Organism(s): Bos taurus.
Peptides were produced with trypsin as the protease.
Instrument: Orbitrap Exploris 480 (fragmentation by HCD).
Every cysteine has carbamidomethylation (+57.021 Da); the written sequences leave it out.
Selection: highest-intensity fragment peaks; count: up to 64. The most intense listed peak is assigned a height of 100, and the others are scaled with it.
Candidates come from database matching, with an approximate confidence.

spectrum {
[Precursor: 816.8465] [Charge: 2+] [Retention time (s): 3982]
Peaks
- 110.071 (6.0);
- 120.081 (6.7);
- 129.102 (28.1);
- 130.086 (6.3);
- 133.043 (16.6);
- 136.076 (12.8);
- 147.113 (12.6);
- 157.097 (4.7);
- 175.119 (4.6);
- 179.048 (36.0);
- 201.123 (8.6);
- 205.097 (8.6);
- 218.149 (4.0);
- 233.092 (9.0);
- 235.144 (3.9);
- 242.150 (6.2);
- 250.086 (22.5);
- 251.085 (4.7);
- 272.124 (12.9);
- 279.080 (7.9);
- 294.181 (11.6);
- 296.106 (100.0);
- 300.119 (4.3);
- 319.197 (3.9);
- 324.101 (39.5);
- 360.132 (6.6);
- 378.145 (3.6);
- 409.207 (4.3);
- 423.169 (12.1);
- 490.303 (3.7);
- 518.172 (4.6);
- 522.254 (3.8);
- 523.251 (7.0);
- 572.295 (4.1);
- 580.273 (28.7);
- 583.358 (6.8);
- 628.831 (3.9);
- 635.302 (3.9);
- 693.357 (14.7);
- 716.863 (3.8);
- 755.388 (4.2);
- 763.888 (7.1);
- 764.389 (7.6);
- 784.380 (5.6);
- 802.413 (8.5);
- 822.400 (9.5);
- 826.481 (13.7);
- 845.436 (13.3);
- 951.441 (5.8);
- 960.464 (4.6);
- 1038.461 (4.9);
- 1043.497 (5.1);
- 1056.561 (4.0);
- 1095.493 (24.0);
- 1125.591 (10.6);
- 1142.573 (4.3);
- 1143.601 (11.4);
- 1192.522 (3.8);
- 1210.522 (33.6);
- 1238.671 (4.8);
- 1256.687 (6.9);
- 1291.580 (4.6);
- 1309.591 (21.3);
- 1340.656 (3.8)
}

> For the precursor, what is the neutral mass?
Take the m/z, subtract 1.00728, multiply what remains by 2, and you get 1631.678 Da.

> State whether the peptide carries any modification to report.
Negative.

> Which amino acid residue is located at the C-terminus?
The residue is lysine (K).

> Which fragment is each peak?
296.11 a2, 324.10 b2, 1210.52 y11, 580.27 y5, 129.10 y1-18, 1095.49 y10, 1309.59 y12, 133.04 a1, 693.36 y6, 272.12 int. VDG, 136.08 immonium Y, 147.11 y1, 423.17 b3, 294.18 y2, 822.40 y7, 523.25 y4, 120.08 immonium F, 130.09 y1-17, 951.44 y8, 1291.58 y12-18, 409.21 y3, 1192.52 y11-18

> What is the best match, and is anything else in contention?
CYVDGSEEIGNDFK, almost certain